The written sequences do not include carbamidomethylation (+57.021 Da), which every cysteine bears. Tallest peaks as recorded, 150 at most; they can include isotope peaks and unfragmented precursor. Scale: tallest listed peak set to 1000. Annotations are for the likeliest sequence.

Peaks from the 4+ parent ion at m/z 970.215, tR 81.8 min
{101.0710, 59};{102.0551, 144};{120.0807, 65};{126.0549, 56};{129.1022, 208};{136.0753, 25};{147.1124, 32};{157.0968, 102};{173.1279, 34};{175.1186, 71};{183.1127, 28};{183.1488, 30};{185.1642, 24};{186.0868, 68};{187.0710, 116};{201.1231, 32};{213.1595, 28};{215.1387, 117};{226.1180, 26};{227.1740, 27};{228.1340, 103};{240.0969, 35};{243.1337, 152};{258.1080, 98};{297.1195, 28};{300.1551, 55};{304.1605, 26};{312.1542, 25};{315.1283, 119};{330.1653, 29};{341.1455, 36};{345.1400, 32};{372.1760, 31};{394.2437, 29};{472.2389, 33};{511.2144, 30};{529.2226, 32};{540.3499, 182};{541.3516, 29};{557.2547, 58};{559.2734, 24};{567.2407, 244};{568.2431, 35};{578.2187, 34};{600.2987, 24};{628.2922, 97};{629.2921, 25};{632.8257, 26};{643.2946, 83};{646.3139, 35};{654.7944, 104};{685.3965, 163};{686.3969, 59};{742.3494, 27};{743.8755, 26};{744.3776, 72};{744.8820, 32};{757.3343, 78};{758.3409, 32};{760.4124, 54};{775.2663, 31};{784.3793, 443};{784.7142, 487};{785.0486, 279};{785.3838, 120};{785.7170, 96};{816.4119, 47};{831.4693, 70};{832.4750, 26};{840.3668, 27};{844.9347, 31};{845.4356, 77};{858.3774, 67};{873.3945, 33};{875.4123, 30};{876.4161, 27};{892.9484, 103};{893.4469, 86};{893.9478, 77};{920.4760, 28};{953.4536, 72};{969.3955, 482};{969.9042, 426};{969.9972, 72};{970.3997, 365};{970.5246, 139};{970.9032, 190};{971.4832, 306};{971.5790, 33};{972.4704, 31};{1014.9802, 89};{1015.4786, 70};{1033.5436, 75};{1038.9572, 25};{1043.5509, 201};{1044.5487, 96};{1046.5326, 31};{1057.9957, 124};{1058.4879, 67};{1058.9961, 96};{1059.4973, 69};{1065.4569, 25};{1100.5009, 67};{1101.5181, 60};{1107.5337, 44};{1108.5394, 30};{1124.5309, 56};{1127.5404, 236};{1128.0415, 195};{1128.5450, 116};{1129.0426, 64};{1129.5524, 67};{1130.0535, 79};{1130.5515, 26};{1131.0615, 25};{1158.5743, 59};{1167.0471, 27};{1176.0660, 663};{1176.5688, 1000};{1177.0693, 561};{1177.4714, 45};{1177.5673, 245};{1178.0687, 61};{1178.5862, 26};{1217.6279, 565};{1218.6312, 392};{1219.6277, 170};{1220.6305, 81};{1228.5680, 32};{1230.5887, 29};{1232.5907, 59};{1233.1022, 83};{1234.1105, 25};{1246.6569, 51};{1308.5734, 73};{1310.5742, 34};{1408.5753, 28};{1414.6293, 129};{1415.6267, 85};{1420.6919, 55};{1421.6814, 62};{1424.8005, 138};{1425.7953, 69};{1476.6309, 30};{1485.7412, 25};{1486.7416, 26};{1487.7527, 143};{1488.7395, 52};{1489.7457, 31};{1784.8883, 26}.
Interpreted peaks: 147.1124: y1 +K, 540.3499: y5, 831.4693: y7 +YQ, 1043.5509: y9 +PD, 1158.5743: y10 +D, 1784.8883: y15, 892.9484: y15²⁺, 1014.9802: y17²⁺ +ED, 1127.5404: y19²⁺ +PQ, 1176.0660: y20²⁺ +P, 784.3793: y20³⁺, 157.0968: b2 +VG, 228.1340: b3 +A, 529.2226: b6 +N[+0.9840]GE, 628.2922: b7 +V, 757.3343: b8 +E, 858.3774: b9 +T, 1100.5009: b11 +LE, 1228.5680: b12 +Q, 1414.6293: b14 +GE, 511.2144: b6-H2O, 840.3668: b9-H2O, 953.4536: b10-H2O, 129.1022: a2, 600.2987: a7, 186.0868: int(QG), 187.0710: int(AN[+0.9840]), 215.1387: int(TL), 226.1180: int(PQ), 240.0969: int(EQ-H2O), 243.1337: int(LE), 258.1080: int(EQ), 297.1195: int(EQG-H2O), 300.1551: int(GEL), 312.1542: int(VET-H2O), 315.1283: int(EQG), 330.1653: int(VET), 394.2437: int(PPAK), 472.2389: int(TLEQ), 567.2407: int(PPQED), 742.3494: int(PSWQKD), 101.0710: immonium Q, 102.0551: immonium E, 136.0753: immonium Y, 541.3516: y5+i, 568.2431: int(PPQED)+i, 629.2921: b7+i, 758.3409: b8+i, 784.7142: y20³⁺+i, 785.0486: y20³⁺+2i, 785.3838: y20³⁺+3i, 832.4750: y7+i, 893.4469: y15²⁺+i, 893.9478: y15²⁺+2i, 1015.4786: y17²⁺+i, 1044.5487: y9+i, 1128.0415: y19²⁺+i, 1128.5450: y19²⁺+2i, 1129.0426: y19²⁺+3i, 1176.5688: y20²⁺+i, 1177.0693: y20²⁺+2i, 1177.5673: y20²⁺+3i, 1415.6267: b14+i
Peptide: VGAN[+0.9840]GEVETLEQGELPPQEDPSWQKDPDYQPPAKK - 99%
Chemical formula: C170H257N43O61
Source protein: Transcriptional repressor CTCF (CTCF, P49711)
Residues the ladder does not order: V1-G2, N4-E6, L10-E11, G13-E14, P17-Q18, E19-D20, P21-K25, P27-D28, Y29-Q30, P31-K34

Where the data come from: Sample species: Homo sapiens. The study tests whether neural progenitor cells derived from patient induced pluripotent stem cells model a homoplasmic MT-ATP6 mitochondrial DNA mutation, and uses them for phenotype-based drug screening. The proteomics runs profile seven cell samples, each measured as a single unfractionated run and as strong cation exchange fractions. Sample conditions: method: strong cation exchange fractionation; extract: strong cation exchange peptide fraction; fraction: SCX fraction 3. The digestion used trypsin. Fragmented using HCD.